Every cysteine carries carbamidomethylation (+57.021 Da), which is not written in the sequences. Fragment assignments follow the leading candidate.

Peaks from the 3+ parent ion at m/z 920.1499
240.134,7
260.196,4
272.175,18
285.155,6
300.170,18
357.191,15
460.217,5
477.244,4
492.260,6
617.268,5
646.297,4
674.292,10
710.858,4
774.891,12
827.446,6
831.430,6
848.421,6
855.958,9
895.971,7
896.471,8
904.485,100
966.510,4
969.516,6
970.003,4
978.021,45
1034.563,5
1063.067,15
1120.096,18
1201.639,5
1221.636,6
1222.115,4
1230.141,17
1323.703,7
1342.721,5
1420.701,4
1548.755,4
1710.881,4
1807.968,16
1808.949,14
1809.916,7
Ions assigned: 904.485 y16^2+, 978.021 y17^2+, 300.170 b2, 1120.096 y20^2+, 272.175 a2, 1230.141 y22^2+, 1807.968 y16, 1063.067 y19^2+, 357.191 b3, 674.292 b6-17, 855.958 y15^2+, 896.471 y16-17^2+ isotope, 895.971 y16-17^2+, 1221.636 y22-17^2+, 492.260 y8-17^2+, 285.155 int NGL, 969.516 y17-17^2+, 827.446 y14^2+, 1342.721 y11, 617.268 b5-17, 1034.563 y18^2+, 1201.639 y21^2+, 260.196 y2
Top hit: LWGYNGLFPGPTIEVNRNENVQIK (highly likely)
Modified residues: none
Monoisotopic mass: 2757.4238 Da
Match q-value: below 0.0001
Protein match: Spore copper-dependent laccase (Outer coat) (BATR1942_00660, A0ABN3Z8T9)
Order not shown by the fragments: L1-W2, P11-I13, E14-Q22, I23-K24

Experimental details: Source species: Bacillus atrophaeus ATCC 9372. Sample conditions: strain: ATCC 9372; material: spores; extract: SDS-PAGE single band, trypsin digest. Cleaved with trypsin. Spectrometer: Q Exactive HF.